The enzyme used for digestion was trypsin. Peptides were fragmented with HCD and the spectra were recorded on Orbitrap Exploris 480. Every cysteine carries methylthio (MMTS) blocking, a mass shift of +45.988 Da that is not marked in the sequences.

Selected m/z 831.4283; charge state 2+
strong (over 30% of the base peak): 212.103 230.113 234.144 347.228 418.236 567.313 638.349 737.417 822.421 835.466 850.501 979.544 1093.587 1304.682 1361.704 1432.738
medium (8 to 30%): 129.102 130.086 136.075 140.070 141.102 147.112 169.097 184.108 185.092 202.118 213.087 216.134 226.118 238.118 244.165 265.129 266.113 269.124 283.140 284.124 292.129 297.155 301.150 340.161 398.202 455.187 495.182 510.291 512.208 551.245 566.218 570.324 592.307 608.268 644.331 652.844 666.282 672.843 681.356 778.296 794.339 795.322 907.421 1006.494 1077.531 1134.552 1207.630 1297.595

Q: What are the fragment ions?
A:
147.112: y1
234.144: y2
347.228: y3
510.291: y4
567.313: y5
638.349: y6
737.417: y7
850.501: y8
979.544: y9
1093.587: y10
1207.630: y11
1304.682: y12
652.844: y12^2
1361.704: y13
681.356: y13^2
1432.738: y14
230.113: b2
301.150: b3
129.102: y1-H2O
130.086: y1-NH3
216.134: y2-H2O
644.331: y12-NH3^2
672.843: y13-NH3^2
212.103: b2-H2O
213.087: b2-NH3
283.140: b3-H2O
284.124: b3-NH3
340.161: b4-H2O
666.282: b7-NH3
794.339: b8-H2O
795.322: b8-NH3
907.421: b9-H2O
1006.494: b10-H2O
1077.531: b11-H2O
1134.552: b12-H2O
202.118: a2
822.421: p-H2O^2
226.118: int(AGP)
269.124: int(GPN)
292.129: int(AGY)
455.187: int(PNNE)
136.075: imm Y

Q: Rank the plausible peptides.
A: QTAGPNNEIVAGYLSK
Match probability: 99%

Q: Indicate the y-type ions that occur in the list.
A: y1, y2, y3, y4, y5, y6, y7, y8, y9, y10, y11, y12, y13 and y14.

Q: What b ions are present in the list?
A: b2 and b3.